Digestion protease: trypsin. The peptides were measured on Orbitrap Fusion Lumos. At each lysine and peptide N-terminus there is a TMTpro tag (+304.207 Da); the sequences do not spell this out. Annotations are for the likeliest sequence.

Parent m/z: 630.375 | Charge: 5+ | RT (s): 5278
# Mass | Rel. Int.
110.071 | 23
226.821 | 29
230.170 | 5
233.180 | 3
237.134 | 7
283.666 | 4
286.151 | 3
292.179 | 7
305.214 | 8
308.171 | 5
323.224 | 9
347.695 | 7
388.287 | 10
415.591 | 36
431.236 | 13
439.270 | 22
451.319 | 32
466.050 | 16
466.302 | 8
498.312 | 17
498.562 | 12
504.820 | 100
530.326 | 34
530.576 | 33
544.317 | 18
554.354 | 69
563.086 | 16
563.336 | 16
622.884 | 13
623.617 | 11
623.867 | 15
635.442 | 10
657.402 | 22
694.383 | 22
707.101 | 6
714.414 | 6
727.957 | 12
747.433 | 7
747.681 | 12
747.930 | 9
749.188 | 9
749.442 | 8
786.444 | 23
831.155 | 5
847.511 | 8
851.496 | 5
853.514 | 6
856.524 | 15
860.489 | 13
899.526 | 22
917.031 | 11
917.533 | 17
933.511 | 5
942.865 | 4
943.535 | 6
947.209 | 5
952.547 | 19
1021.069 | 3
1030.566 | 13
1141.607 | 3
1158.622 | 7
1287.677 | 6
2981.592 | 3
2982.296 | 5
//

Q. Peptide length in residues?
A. The peptide is 19 residues long.

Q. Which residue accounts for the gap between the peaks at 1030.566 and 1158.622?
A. Taking the difference yields 128.056, in agreement with glutamine (Q), residue mass 128.059.

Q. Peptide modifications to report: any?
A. No, none to report.

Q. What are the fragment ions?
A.
| m/z | ion |
|---|---|
| 110.071 | immonium H |
| 237.134 | int. VH |
| 286.151 | y2-NH3 |
| 305.214 | intact tag |
| 308.171 | int. VHA |
| 415.591 | b6^3 |
| 431.236 | y3 |
| 439.270 | b7^3 |
| 504.820 | b4^2 |
| 544.317 | y4 |
| 554.354 | b5^2 |
| 622.884 | b6^2 |
| 657.402 | y5 |
| 786.444 | y6 |
| 831.155 | b14^3 |
| 860.489 | y11^2 |
| 899.526 | y7 |
| 917.031 | y12^2 |
| 917.533 | y12^2 isotope |
| 943.535 | y13-H2O^2 |
| 952.547 | y13^2 |
| 1030.566 | y8 |
| 1141.607 | y9-NH3 |
| 1158.622 | y9 |
| 1287.677 | y10 |

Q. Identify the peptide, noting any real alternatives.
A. KGVDVHALKEQMLELLQQR, 99%

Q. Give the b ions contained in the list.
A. b4, b5, b6, b7 and b14.

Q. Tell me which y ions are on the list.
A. y3, y4, y5, y6, y7, y8, y9, y10, y11, y12 and y13.

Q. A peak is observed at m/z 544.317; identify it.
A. The m/z 544.317 peak is y4, meaning the last 4 residues (LQQR), charge 1+.

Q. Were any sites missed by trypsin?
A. Yes: after K1 and K9 (2 in all).